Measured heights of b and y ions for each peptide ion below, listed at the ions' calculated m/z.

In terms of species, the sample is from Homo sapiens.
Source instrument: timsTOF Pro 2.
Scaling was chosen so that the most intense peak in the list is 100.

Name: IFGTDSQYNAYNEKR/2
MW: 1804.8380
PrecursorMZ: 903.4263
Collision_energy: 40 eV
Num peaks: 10
261.160 100 b2
318.181 56 b3
432.257 64 y3
546.299 45 y4
709.363 29 y5
780.400 65 y6
894.443 79 y7
1057.506 17 y8
1272.597 40 y10
1387.624 42 y11

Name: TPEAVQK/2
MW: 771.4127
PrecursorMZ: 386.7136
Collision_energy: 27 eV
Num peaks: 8
275.171 14 y2
328.150 62 b3
374.240 99 y3
399.187 78 b4
445.277 83 y4
498.256 35 b5
574.320 68 y5
671.372 100 y6

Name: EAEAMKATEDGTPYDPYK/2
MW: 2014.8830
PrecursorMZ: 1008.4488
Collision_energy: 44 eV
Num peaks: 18
407.229 54 y3
522.256 100 y4
532.207 66 b5
660.302 60 b6
685.319 21 y5
731.339 22 b7
782.372 64 y6
832.387 27 b8
940.441 64 y8
961.430 10 b9
1076.456 10 b10
1184.511 12 y10
1234.526 10 b12
1285.558 11 y11
1356.595 10 y12
1484.690 10 y13
1494.642 10 b14
1609.669 14 b15

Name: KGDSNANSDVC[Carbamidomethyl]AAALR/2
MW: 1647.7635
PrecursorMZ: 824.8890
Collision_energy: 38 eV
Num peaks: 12
301.151 51 b3
388.183 49 b4
430.277 42 y4
501.314 100 y5
502.226 53 b5
661.345 72 y6
760.413 49 y7
889.365 19 b9
962.472 62 y9
1076.515 55 y10
1261.595 55 y12
1520.676 21 y15

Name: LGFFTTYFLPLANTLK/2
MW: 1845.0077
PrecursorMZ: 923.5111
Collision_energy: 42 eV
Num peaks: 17
318.181 61 b3
465.250 38 b4
475.287 75 y4
546.325 40 y5
566.297 62 b5
667.345 37 b6
756.461 100 y7
830.408 12 b7
869.545 50 y8
977.477 94 b8
1016.614 44 y9
1090.561 12 b9
1179.677 13 y10
1280.725 29 y11
1381.773 13 y12
1528.841 13 y13
1699.909 46 b15

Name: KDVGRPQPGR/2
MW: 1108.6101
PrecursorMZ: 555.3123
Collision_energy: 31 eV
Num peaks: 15
175.119 2 y1
244.129 3 b2
329.193 7 y3
343.198 4 b3
400.219 5 b4
457.252 4 y4
554.305 58 y5
556.320 100 b5
653.373 5 b6
710.406 6 y6
767.427 4 y7
781.432 10 b7
878.484 3 b8
935.506 6 b9
981.522 3 y9

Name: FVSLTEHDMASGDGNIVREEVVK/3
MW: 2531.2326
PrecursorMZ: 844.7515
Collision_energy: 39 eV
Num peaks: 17
246.181 78 y2
247.144 97 b2
302.171 42 y5²⁺
334.176 92 b3
380.222 55 y6²⁺
474.292 14 y4
571.830 100 y10²⁺
657.854 55 y12²⁺
759.436 61 y6
802.409 29 y15²⁺
928.452 30 y17²⁺
929.436 62 b8
1043.497 78 y19²⁺
1094.502 14 b20²⁺
1143.555 29 y21²⁺
1144.037 92 b21²⁺
1390.594 37 b13

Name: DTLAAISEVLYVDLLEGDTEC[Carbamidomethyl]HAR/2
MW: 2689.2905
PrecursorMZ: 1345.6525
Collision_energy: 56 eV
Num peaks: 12
401.203 42 b4
585.324 100 b6
773.336 77 y6
900.467 49 b9
945.384 19 y8
1013.551 19 b10
1176.615 21 b11
1187.511 47 y10
1300.595 26 y11
1415.622 26 y12
1514.690 19 y13
1677.754 38 y14

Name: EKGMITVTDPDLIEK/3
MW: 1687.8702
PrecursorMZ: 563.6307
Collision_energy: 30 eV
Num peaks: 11
258.145 74 b2
276.155 83 y2
357.705 60 y6²⁺
502.324 100 y4
559.291 29 b5
617.350 27 y5
660.339 58 b6
714.403 87 y6
759.407 81 b7
930.478 49 y8
1029.546 17 y9

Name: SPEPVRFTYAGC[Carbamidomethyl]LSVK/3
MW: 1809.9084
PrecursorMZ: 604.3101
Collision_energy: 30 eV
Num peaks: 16
314.135 69 b3
333.213 74 y3
367.697 100 y7²⁺
446.297 40 y4
606.328 35 y5
651.337 65 y11²⁺
663.349 68 y6
700.871 48 y12²⁺
734.387 65 y7
749.398 68 y13²⁺
813.919 15 y14²⁺
862.445 68 y15²⁺
897.450 15 y8
914.473 15 b8
998.498 74 y9
1077.536 38 b9

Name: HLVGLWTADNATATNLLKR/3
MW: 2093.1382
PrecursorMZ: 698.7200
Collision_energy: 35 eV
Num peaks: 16
251.150 16 b2
350.219 47 b3
408.259 39 y7²⁺
439.748 50 b8²⁺
520.324 9 b5
643.425 32 y5
706.404 22 b6
744.473 21 y6
807.451 36 b7
815.510 35 y7
872.971 9 y16²⁺
916.557 100 y8
922.505 15 y17²⁺
1107.558 8 b10
1178.595 18 b11
1388.749 26 y13

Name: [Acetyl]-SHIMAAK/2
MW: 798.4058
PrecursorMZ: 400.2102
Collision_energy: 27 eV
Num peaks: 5
267.109 54 b2
380.193 100 b3
420.228 75 y4
533.312 47 y5
670.370 40 y6

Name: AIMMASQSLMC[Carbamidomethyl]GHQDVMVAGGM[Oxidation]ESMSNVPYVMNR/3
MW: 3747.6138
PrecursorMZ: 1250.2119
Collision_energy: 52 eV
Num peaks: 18
289.162 37 y2
420.202 11 y3
447.209 100 b4
518.247 30 b5
519.271 51 y4
779.387 64 y6
992.498 11 y8
1031.456 12 b19²⁺
1079.530 12 y9
1210.571 29 y10
1224.524 11 b11
1263.056 73 y23²⁺
1408.591 48 y25²⁺
1426.645 50 y12
1436.090 26 b27²⁺
1485.624 44 b28²⁺
1573.681 28 y13
1616.195 32 y29²⁺

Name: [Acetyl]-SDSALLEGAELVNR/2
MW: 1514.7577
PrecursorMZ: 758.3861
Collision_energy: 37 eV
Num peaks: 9
403.146 42 b4
516.230 89 b5
630.357 18 y5
758.357 83 b7
758.416 100 y7
886.415 57 b9
887.458 62 y8
1000.542 38 y9
1341.653 42 b13